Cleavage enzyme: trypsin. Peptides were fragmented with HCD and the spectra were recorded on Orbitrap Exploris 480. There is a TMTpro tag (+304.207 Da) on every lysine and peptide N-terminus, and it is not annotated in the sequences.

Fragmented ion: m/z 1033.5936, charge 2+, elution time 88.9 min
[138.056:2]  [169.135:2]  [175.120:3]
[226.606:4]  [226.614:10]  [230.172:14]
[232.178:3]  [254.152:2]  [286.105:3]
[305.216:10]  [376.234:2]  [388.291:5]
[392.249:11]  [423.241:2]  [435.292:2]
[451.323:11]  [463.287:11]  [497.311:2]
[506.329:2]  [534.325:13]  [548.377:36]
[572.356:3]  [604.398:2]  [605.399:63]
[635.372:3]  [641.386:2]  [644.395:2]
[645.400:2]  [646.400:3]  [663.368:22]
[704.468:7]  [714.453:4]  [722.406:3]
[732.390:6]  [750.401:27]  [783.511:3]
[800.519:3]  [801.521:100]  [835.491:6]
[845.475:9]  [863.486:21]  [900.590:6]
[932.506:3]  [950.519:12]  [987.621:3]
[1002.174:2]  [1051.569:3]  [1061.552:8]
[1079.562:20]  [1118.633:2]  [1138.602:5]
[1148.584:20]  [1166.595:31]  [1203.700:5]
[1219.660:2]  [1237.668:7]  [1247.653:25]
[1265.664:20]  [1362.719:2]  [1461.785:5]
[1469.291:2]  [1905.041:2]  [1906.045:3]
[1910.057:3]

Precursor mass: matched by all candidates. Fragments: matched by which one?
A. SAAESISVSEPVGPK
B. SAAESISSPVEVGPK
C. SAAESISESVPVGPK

SAAESISESVPVGPK, labeled C.

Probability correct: 99%
Peak annotations:
801.521  y5
605.399  y3
548.377  y2
1166.595  b9
750.401  b5
1247.653  b10-H2O
663.368  b4
863.486  b6
1148.584  b9-H2O
1265.664  b10
1079.562  b8
534.325  b3
950.519  b7
451.323  y1
392.249  b1
463.287  b2
305.216  cleaved tag
845.475  b6-H2O
1061.552  b8-H2O
704.468  y4
1237.668  a10
732.390  b5-H2O
835.491  a6
900.590  y6
1461.785  b12
1203.700  y9
1138.602  a9
1051.569  a8
987.621  y7
635.372  a4
932.506  b7-H2O
722.406  a5
435.292  a2
506.329  a3
254.152  internal PVG
1362.719  b11